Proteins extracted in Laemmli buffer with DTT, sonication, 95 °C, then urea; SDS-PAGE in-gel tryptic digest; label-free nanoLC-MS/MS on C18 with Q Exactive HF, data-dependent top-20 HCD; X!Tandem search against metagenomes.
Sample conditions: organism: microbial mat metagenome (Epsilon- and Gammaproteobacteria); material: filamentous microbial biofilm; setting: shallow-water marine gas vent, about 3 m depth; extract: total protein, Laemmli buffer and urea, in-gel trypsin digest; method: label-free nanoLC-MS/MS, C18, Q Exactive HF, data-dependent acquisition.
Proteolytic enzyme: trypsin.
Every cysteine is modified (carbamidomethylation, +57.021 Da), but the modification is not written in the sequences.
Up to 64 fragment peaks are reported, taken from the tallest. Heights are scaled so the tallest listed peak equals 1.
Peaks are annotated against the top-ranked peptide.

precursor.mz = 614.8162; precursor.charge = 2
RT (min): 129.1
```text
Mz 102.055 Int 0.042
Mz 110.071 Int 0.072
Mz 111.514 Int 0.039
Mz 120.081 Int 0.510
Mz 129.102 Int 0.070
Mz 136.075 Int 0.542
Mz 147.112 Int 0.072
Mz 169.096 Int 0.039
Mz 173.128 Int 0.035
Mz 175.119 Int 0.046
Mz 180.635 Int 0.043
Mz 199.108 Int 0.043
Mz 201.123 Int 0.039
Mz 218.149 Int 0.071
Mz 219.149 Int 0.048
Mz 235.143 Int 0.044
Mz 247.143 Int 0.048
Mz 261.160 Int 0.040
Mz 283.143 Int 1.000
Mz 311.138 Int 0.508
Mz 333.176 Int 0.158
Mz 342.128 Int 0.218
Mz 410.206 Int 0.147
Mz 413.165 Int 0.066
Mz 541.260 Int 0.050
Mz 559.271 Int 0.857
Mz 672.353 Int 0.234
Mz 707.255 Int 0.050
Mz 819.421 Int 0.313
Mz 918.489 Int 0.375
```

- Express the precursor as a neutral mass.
  Evaluating 2 × (m/z − 1.00728) gives 1227.618 Da.

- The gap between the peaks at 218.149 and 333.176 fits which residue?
  It works out to 115.027, which fits aspartate (D) (residue mass 115.027).

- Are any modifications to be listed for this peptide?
  No reportable modification.

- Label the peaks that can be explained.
  147.112 [y1] | 218.149 [y2] | 333.176 [y3] | 559.271 [y5] | 672.353 [y6] | 819.421 [y7] | 918.489 [y8] | 311.138 [b2] | 410.206 [b3] | 129.102 [y1-H2O] | 201.123 [y2-NH3] | 541.260 [y5-H2O] | 283.143 [a2] | 219.149 [VF-CO internal] | 247.143 [VF internal] | 261.160 [FL internal] | 342.128 [PED internal] | 413.165 [PEDA internal] | 102.055 [immonium E] | 120.081 [immonium F] | 136.075 [immonium Y]

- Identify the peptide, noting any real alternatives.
  FYVFLPEDAK
Assignment confidence: firm

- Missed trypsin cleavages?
  No site was missed.

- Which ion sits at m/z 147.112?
  m/z 147.112 is due to y1, that is, the last residue (K), charge 1+.

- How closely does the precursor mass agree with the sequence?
  Theory gives m/z 614.8161; the error is then +0.2 ppm.